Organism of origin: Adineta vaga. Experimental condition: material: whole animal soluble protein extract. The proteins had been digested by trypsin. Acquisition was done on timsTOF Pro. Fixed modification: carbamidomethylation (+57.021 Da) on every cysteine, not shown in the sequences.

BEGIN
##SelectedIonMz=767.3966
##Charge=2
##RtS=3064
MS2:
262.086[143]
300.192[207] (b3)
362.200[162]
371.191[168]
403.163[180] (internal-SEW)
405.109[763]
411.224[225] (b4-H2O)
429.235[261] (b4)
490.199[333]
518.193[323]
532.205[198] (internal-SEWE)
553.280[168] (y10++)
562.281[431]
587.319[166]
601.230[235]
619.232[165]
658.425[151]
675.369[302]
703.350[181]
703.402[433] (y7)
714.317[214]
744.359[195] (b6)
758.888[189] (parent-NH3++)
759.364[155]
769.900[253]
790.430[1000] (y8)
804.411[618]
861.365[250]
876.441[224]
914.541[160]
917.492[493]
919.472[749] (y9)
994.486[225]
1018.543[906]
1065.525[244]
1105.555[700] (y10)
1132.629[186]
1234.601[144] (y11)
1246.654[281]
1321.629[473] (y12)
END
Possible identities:
  VISEWESGSELVAK (prob. 90%)
Elemental formula: C68H108N16O24
Error: +4.2 ppm
Share of listed intensity explained: 40%
Observed mass: 1532.779 Da
Probably co-isolated: CEDITIELEASQK/2 at m/z 768.37, with b3 405.109, b4 518.193, y5 562.281, y6 675.369, y7 804.411, b7 861.365, y8 917.492, y9 1018.543, y11 1246.654